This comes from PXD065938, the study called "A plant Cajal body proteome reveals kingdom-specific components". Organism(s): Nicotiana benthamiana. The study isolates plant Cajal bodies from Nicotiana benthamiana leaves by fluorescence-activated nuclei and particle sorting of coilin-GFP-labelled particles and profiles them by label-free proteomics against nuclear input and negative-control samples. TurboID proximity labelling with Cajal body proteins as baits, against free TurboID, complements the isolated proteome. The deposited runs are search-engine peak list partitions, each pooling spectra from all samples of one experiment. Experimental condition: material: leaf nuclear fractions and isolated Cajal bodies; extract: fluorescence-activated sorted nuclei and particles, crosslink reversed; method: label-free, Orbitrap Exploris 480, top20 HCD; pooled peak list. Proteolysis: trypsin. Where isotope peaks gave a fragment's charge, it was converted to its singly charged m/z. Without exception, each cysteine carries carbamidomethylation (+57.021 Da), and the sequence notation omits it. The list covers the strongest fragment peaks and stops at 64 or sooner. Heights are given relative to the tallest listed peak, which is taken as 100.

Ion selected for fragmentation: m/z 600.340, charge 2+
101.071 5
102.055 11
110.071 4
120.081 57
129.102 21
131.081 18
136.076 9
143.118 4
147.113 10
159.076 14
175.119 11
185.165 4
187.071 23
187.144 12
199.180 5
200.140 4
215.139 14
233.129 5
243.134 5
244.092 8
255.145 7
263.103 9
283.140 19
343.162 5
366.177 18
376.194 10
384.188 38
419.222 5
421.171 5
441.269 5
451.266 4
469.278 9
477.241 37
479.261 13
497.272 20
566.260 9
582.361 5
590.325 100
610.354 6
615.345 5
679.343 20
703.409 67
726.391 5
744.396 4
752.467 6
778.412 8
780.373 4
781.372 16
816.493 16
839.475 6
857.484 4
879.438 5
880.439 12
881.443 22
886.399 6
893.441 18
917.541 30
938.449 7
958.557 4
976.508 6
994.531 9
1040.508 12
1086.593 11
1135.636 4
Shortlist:
* LPANTISNLTR	90%
Theoretical neutral mass: 1198.6670 Da; Cleavages seen: 4 of 10; Measured neutral mass: 1198.665 Da; Order not shown by the fragments: P2-T5, S7-T10
Assigned peaks: y5 (590.33) | y6 (703.41) | int PANT (384.19) | b5 (497.27) | int PAN (283.14) | b5-H2O (479.26) | y10 (1086.59) | y1 (175.12) | a5 (469.28) | b6 (610.35) | a6 (582.36)